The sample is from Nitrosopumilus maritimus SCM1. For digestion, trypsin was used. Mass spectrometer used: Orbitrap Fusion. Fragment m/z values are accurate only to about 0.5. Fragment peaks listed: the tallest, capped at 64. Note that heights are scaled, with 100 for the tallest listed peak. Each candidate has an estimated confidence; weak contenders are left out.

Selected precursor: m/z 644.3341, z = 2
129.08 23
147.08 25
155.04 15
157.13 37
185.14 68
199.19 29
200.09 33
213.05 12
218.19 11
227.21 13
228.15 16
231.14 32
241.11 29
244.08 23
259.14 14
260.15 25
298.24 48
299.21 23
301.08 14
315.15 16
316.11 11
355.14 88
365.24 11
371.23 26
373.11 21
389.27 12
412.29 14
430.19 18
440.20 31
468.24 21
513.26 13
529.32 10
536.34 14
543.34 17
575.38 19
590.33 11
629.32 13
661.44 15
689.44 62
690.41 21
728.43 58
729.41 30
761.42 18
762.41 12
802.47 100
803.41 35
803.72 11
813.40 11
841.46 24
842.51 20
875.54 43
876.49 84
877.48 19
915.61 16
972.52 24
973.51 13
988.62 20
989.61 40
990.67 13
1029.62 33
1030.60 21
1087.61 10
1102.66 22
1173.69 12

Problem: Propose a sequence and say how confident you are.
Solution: EENLLNWEIK, probability 99%

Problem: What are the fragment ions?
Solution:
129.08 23 y1-H2O
147.08 25 y1
155.04 15 ?
157.13 37 ?
185.14 68 ?
199.19 29 ?
200.09 33 ?
213.05 12 ?
218.19 11 ?
227.21 13 ?
228.15 16 ?
231.14 32 a2
241.11 29 b2-H2O
244.08 23 ?
259.14 14 b2
260.15 25 y2
298.24 48 ?
299.21 23 ?
301.08 14 ?
315.15 16 ?
316.11 11 ?
355.14 88 b3-H2O
365.24 11 ?
371.23 26 y3-H2O
373.11 21 b3
389.27 12 y3
412.29 14 ?
430.19 18 ?
440.20 31 ?
468.24 21 b4-H2O
513.26 13 ?
529.32 10 ?
536.34 14 ?
543.34 17 ?
575.38 19 y4
590.33 11 ?
629.32 13 ?
661.44 15 ?
689.44 62 y5
690.41 21 y5 M+1
728.43 58 ?
729.41 30 ?
761.42 18 ?
762.41 12 ?
802.47 100 y6
803.41 35 y6 M+1
803.72 11 ?
813.40 11 ?
841.46 24 ?
842.51 20 ?
875.54 43 ?
876.49 84 ?
877.48 19 ?
915.61 16 y7
972.52 24 ?
973.51 13 ?
988.62 20 ?
989.61 40 ?
990.67 13 ?
1029.62 33 y8
1030.60 21 y8 M+1
1087.61 10 ?
1102.66 22 ?
1173.69 12 ?